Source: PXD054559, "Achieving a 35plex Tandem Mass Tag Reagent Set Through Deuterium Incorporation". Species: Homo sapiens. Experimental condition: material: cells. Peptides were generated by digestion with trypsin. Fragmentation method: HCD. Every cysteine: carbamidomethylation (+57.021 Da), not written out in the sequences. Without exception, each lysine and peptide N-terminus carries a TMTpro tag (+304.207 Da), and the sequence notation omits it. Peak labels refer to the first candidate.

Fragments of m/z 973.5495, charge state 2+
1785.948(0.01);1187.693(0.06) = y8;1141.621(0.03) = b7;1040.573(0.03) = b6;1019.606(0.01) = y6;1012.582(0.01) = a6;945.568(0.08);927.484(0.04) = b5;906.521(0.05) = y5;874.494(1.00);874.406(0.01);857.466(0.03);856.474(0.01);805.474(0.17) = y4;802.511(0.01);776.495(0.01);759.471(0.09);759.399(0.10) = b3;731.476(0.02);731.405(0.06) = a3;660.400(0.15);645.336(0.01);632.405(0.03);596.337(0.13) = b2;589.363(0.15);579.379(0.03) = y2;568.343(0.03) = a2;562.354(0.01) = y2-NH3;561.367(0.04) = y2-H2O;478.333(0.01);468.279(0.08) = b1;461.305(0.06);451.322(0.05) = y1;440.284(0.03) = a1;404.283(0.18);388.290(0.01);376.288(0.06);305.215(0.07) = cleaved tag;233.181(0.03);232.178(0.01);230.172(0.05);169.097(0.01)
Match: YQYPALTPEQK - 0.99
Calculated monoisotopic mass: 1945.0806 Da; Matched intensity: 33%; Backbone bonds with an ion: 8 of 10; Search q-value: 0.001; Protein's organism: Homo sapiens; Measured neutral mass: 1945.084 Da; Order taken from the database: P4-A5, P8-E9